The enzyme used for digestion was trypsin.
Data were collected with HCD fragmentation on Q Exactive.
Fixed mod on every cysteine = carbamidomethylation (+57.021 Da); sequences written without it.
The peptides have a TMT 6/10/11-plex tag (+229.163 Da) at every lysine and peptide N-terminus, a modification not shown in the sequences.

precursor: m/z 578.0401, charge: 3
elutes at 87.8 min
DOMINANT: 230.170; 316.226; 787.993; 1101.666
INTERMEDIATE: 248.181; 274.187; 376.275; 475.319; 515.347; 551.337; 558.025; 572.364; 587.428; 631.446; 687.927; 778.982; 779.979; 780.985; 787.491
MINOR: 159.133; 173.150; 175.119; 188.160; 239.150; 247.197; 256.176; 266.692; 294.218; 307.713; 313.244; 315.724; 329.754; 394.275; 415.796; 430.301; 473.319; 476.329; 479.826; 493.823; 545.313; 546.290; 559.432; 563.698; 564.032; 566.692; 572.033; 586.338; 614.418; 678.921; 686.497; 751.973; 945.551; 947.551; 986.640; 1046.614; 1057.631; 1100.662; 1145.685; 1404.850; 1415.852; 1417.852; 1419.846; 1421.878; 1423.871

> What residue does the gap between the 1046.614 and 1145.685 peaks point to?
A gap of 99.071 fits valine (V), residue mass 99.068.

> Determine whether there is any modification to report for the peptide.
No, none.

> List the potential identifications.
KVTAQDVRK (high, 99%)

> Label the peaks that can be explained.
- y1, 376.275
- y2²⁺, 266.692
- y3, 631.446
- y3²⁺, 316.226
- y7, 1046.614
- y8, 1145.685
- b1, 587.428
- b1²⁺, 294.218
- b2, 686.497
- b3²⁺, 394.275
- b5, 986.640
- b5²⁺, 493.823
- b6, 1101.666
- b6²⁺, 551.337
- b8²⁺, 678.921
- y2-NH3, 515.347
- y3-NH3, 614.418
- y3-NH3²⁺, 307.713
- a1, 559.432
- precursor-H2O³⁺, 572.033
- precursor-NH3³⁺, 572.364
- int(VR), 256.176
- intact tag, 230.170

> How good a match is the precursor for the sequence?
The calculated m/z is 578.0398, so the error is +0.5 ppm.

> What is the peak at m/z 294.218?
Ion: b1²⁺. m/z: 294.218. Corresponds to the first residue (K), charge 2+.

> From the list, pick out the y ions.
y1, y2, y3, y7 and y8.